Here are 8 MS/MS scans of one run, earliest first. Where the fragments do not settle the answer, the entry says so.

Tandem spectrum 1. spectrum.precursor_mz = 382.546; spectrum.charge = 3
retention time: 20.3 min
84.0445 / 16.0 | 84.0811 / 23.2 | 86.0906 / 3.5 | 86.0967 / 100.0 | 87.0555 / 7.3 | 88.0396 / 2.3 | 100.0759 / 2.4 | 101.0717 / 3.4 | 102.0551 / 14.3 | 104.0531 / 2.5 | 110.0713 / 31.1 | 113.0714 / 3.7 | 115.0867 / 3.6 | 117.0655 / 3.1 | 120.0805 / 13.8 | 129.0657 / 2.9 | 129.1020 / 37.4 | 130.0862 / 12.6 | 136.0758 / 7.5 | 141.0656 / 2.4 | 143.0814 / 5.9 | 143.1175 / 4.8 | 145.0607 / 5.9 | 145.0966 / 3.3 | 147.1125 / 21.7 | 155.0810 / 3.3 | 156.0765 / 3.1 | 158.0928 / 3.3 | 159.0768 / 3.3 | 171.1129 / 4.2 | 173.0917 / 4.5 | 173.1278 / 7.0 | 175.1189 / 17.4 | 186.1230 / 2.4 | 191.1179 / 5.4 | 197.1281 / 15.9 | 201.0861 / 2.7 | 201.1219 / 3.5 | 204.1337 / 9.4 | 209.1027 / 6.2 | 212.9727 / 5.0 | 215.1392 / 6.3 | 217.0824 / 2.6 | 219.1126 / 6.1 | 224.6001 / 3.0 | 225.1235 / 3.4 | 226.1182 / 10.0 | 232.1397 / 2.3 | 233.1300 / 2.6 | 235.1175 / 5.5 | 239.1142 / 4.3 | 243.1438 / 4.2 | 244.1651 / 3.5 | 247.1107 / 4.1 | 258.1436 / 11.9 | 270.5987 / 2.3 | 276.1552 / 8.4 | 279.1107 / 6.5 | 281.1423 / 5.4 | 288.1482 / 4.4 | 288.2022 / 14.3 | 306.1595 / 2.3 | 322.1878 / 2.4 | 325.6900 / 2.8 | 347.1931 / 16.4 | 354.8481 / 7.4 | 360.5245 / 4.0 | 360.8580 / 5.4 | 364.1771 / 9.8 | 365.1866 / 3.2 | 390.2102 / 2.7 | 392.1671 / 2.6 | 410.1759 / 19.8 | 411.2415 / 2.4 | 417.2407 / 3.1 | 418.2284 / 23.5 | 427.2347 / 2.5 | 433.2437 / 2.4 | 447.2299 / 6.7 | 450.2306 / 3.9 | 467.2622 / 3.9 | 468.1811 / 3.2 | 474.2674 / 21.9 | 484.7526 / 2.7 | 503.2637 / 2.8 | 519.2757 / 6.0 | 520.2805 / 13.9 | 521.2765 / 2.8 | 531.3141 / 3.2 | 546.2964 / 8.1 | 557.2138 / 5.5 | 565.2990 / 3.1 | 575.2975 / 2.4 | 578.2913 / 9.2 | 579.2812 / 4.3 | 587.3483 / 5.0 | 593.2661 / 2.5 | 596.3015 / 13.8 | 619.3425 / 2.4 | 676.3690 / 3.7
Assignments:
| m/z | ion |
|---|---|
| 147.1125 | y1 +K |
| 276.1552 | y2 +E |
| 347.1931 | y3 +A |
| 418.2284 | y4 +A |
| 531.3141 | y5 +L |
| 243.1438 | b4++ |
| 129.1020 | y1-H2O |
| 130.0862 | y1-NH3 |
| 258.1436 | y2-H2O |
| 225.1235 | b2-H2O |
| 467.2622 | b4-H2O |
| 596.3015 | b5-H2O |
| 102.0551 | a1 |
| 215.1392 | a2 |
| 84.0445 | imm(E-H2O) |
| 84.0811 | imm(K-NH3) |
| 86.0967 | imm(L/I) |
| 87.0555 | imm(N) |
Putative IDs:
* ELNKELAAEK isolated at M+1	99%
Chemical formula: C49H85N13O18
Calculated mass: 1143.6136 Da
Share of listed intensity explained: 42%
Bonds covered: 6 of 9
Protein match: Ribosome binding protein 1 (RRBP1, F1MDC1)
Taxon: Bos taurus

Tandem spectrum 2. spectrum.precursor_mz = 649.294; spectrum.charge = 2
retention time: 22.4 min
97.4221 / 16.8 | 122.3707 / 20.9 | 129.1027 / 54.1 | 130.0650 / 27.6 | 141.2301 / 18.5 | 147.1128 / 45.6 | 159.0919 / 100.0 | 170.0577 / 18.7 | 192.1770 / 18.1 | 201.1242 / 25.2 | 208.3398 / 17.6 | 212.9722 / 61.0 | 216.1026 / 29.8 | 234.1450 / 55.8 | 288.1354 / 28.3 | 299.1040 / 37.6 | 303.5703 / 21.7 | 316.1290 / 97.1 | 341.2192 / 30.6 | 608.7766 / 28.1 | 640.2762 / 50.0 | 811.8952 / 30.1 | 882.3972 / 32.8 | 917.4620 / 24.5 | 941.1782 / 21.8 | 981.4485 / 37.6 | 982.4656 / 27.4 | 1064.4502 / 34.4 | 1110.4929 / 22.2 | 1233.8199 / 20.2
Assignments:
| m/z | ion |
|---|---|
| 147.1128 | y1 +K |
| 234.1450 | y2 +S |
| 882.3972 | y7 |
| 981.4485 | y8 +V |
| 1110.4929 | y9 +E |
| 316.1290 | b2 +WE |
| 129.1027 | y1-H2O |
| 917.4620 | y8-CH4SO |
| 288.1354 | a2 |
| 640.2762 | prec-NH3++ |
| 159.0919 | imm(W) |
Putative IDs:
* WEVDEM[Oxidation]KESK isolated at M+1	99%
Chemical formula: C55H85N13O21S
Calculated mass: 1295.5704 Da
Share of listed intensity explained: 52%
Bonds covered: 5 of 9
Protein match: Calnexin (CANX, A7Z066)
Taxon: Bos taurus

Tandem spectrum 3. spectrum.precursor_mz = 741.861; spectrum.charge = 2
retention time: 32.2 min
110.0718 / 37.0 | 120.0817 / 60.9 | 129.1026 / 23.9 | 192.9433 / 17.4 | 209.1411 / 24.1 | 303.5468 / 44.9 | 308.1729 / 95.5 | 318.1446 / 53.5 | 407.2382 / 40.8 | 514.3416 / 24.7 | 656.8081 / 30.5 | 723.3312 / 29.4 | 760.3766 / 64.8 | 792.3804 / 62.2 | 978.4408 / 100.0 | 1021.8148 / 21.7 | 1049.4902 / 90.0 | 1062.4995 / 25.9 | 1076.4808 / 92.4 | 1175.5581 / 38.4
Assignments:
| m/z | ion |
|---|---|
| 760.3766 | y7 |
| 1076.4808 | y10 +SNN[Deamidated] |
| 1175.5581 | y11 +V |
| 656.8081 | y12++ +H |
| 308.1729 | b3 +GLH |
| 407.2382 | b4 +V |
| 110.0718 | imm(H) |
Putative IDs:
* GLHVSNN[Deamidated]GPC[Propionamide]LGSR	90%
Chemical formula: C60H99N21O21S
Calculated mass: 1481.7045 Da
Share of listed intensity explained: 41%
Bonds covered: 4 of 13
Protein match: Long-chain-fatty-acid--CoA ligase (ACSL1, A0AAA9TPD6)
Taxon: Bos taurus

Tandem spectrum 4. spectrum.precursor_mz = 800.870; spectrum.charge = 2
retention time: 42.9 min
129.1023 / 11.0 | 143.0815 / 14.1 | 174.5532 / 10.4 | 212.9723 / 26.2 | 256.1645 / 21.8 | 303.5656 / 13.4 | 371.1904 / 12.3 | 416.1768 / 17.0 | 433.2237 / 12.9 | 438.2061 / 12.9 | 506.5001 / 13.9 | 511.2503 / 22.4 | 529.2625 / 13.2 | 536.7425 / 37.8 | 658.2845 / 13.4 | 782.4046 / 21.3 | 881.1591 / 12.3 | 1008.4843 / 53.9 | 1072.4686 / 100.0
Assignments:
| m/z | ion |
|---|---|
| 438.2061 | y4 |
| 658.2845 | y6 +GY |
| 1072.4686 | y10 |
| 536.7425 | y10++ |
| 143.0815 | b2 +AA |
| 256.1645 | b3 +L |
| 371.1904 | b4 +D |
| 529.2625 | b6 +GT |
| 129.1023 | y1-H2O |
| 1008.4843 | y10-CH4SO |
| 511.2503 | b6-H2O |
Putative IDs:
* AALDGTPGM[Oxidation]IGYGM[Dioxidation]AK	30%
* AALDGTP[Oxidation]GMIGYGM[Dioxidation]AK	10%

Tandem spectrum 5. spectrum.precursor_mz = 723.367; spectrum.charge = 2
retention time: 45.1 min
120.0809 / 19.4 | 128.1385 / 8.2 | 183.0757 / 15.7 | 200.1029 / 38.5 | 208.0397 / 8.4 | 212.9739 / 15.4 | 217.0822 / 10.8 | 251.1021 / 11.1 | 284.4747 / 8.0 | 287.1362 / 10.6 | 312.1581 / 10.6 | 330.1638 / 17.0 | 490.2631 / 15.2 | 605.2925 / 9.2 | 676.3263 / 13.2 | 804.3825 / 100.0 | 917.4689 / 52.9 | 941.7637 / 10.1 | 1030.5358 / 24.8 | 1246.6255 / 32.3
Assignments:
| m/z | ion |
|---|---|
| 490.2631 | y4 |
| 605.2925 | y5 +D |
| 676.3263 | y6 +A |
| 804.3825 | y8 +GA |
| 917.4689 | y9 +L |
| 1246.6255 | y12 +SEL |
| 200.1029 | b2 +AQ |
| 287.1362 | b3 +S |
| 183.0757 | b2-NH3 |
| 217.0822 | internal SE |
| 312.1581 | internal SEL-H2O |
| 330.1638 | internal SEL |
Putative IDs:
* AQSELLGAADE[Methyl]ATR	85%
Chemical formula: C59H100N18O24
Calculated mass: 1444.7158 Da
Share of listed intensity explained: 76%
Bonds covered: 7 of 13
Protein match: ATP synthase F(1) complex subunit delta, mitochondrial (ATP5F1D, P05630)
Taxon: Bos taurus

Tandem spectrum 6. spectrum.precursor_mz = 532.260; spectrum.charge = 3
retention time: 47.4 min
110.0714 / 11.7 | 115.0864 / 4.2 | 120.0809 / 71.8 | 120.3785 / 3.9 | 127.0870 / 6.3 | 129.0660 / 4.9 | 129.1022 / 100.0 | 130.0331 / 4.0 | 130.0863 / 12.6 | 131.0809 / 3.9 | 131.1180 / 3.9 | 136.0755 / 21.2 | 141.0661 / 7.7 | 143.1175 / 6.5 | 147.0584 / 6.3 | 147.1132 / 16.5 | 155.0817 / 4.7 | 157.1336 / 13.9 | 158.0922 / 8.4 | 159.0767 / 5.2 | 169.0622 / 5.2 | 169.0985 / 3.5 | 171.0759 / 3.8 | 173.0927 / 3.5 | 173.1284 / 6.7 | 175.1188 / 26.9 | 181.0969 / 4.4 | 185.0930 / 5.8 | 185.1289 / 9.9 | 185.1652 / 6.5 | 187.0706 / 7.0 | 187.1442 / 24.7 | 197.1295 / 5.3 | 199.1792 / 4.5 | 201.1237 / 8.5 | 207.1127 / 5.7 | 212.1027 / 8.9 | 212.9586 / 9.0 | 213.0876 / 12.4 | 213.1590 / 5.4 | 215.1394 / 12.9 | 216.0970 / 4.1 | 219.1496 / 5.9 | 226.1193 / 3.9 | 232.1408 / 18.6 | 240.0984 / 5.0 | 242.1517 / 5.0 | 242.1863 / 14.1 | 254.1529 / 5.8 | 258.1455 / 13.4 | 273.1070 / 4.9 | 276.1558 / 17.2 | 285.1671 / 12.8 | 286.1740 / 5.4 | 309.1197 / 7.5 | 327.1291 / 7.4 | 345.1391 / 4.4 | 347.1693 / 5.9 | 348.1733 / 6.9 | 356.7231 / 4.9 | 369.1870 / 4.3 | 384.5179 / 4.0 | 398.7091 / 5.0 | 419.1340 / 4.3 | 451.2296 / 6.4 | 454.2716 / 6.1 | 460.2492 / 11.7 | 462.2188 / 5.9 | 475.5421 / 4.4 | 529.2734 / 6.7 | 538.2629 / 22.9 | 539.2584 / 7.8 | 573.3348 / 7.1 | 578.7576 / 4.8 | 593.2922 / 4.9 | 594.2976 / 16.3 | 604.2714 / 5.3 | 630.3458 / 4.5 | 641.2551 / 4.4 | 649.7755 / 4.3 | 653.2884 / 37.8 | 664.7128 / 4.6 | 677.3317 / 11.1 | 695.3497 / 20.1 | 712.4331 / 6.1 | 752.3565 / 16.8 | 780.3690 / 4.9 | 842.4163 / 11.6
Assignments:
| m/z | ion |
|---|---|
| 175.1188 | y1 +R |
| 451.2296 | y3 +FE |
| 226.1193 | y3++ |
| 538.2629 | y4 +S |
| 653.2884 | y5 +D |
| 752.3565 | y6 +V |
| 285.1671 | b2 +RQ |
| 594.2976 | b5 +PPD |
| 695.3497 | b6 +T |
| 348.1733 | b6++ |
| 842.4163 | b7 +F |
| 158.0922 | y1-NH3 |
| 677.3317 | b6-H2O |
| 120.0809 | imm(F) |
Putative IDs:
* RQPPDTFVDSFER isolated at M+1	99%
Chemical formula: C70H104N20O23
Calculated mass: 1592.7583 Da
Share of listed intensity explained: 30%
Bonds covered: 8 of 12
Protein match: long-chain-fatty-acid--CoA ligase (SLC27A5, A6QM10)
Taxon: Bos taurus

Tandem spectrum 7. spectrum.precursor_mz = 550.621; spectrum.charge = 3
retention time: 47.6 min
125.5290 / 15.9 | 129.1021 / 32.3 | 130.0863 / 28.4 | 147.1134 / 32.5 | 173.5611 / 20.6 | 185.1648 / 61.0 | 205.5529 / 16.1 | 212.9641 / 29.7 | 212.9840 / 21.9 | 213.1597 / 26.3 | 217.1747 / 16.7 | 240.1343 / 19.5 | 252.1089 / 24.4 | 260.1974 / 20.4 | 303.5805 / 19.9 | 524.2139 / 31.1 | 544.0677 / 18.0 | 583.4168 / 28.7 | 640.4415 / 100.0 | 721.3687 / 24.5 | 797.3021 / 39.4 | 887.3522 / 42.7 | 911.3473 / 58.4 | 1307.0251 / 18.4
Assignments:
| m/z | ion |
|---|---|
| 147.1134 | y1 +K |
| 260.1974 | y2 +I |
| 583.4168 | y5 +PLI |
| 640.4415 | y6 +G |
| 252.1089 | b2 +HN |
| 524.2139 | b4 +E[Methyl]E |
| 797.3021 | b7 +TGD |
| 911.3473 | b8 +N |
| 129.1021 | y1-H2O |
| 130.0863 | y1-NH3 |
Putative IDs:
* HNE[Methyl]ETGDNVGPLIIK	45%
* HNEE[Methyl]TGDNVGPLIIK	45%
Protein match: CDGSH iron-sulfur domain-containing protein 1 (CISD1, Q3ZBU2)
Taxon: Bos taurus

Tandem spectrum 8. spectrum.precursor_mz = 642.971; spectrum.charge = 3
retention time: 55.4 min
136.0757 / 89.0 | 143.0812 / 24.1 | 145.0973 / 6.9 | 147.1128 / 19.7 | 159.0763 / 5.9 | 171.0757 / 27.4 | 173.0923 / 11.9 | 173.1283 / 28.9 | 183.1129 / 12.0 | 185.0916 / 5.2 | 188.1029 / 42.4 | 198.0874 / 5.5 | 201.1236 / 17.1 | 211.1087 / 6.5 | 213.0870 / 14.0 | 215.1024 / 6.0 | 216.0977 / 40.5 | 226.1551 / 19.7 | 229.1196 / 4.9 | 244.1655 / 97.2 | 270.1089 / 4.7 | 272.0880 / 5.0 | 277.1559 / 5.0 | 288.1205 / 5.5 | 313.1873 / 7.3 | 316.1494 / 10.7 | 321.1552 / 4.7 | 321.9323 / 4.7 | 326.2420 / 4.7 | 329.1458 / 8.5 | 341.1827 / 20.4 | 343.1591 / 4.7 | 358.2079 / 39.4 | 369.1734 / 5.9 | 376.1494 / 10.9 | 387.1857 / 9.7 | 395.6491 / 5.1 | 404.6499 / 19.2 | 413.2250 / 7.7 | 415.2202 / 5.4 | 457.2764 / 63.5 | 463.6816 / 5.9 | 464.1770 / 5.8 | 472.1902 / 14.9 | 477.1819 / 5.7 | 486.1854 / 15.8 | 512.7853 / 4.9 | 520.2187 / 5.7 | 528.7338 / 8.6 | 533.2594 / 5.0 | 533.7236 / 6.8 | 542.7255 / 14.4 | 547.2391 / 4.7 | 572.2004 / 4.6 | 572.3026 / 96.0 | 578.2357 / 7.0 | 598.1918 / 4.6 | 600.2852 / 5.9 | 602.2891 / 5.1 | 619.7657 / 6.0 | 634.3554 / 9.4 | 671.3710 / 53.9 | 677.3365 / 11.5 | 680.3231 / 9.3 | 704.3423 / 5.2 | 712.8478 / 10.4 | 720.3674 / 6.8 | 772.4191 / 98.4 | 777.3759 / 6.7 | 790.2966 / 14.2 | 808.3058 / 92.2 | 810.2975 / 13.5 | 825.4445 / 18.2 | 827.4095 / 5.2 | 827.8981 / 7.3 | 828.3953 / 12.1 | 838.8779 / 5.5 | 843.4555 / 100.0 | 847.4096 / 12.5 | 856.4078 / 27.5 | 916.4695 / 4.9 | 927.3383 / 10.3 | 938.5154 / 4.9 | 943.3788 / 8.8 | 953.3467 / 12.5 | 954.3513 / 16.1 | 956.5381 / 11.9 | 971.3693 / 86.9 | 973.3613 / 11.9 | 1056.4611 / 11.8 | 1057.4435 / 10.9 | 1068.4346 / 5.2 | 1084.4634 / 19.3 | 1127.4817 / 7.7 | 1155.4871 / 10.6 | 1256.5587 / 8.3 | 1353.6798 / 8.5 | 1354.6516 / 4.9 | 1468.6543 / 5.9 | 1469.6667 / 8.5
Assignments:
| m/z | ion |
|---|---|
| 147.1128 | y1 +K |
| 244.1655 | y2 +P |
| 358.2079 | y3 +N |
| 457.2764 | y4 +V |
| 572.3026 | y5 +D |
| 671.3710 | y6 +V |
| 772.4191 | y7 +T |
| 843.4555 | y8 +A |
| 956.5381 | y9 +L |
| 677.3365 | y12++ +PD[Cation:Na]Y |
| 712.8478 | y13++ +A |
| 777.3759 | y14++ +E |
| 827.8981 | y15++ +T |
| 856.4078 | y16++ +G |
| 216.0977 | b2 +NT |
| 808.3058 | b8 |
| 971.3693 | b9 +Y |
| 1084.4634 | b10 +L |
| 1155.4871 | b11 +A |
| 226.1551 | y2-H2O |
| 341.1827 | y3-NH3 |
| 825.4445 | y8-H2O |
| 413.2250 | y8-H2O++ |
| 704.3423 | y13-NH3++ |
| 847.4096 | y16-H2O++ |
| 198.0874 | b2-H2O |
| 486.1854 | b5-NH3 |
| 790.2966 | b8-H2O |
| 954.3513 | b9-NH3 |
| 188.1029 | a2 |
| 943.3788 | a9 |
| 1056.4611 | a10 |
| 145.0973 | internal AT-CO |
| 159.0763 | internal TG |
| 173.0923 | internal AT |
| 173.1283 | internal TV-CO |
| 183.1129 | internal TV-H2O |
| 201.1236 | internal TV |
| 215.1024 | internal VD |
| 270.1089 | internal GTE-H2O |
| 277.1559 | internal YL |
| 288.1205 | internal GTE |
| 316.1494 | internal TVD |
| 329.1458 | internal DVN |
| 387.1857 | internal ATVD |
| 415.2202 | internal TVDV |
| 136.0757 | imm(Y) |
| 828.3953 | y15++ isotope |
Putative IDs:
* NTGTEAPDYLATVDVNPK and a sodium ion in place of a proton (+21.982 Da), position not fixed by the fragments	90%
Protein match: Methanethiol oxidase (SELENBP1, Q2KJ32)
Taxon: Bos taurus

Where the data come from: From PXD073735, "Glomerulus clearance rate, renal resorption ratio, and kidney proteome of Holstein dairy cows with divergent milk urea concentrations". Taxon: Bos taurus. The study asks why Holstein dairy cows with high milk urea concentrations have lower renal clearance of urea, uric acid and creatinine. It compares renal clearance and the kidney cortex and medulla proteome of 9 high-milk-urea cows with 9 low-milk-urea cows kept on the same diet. Sample conditions: strain: German Holstein; material: kidney cortex and medulla; medium: total mixed ration, 15% crude protein. The digesting enzyme was trypsin. Spectra from Q Exactive HF.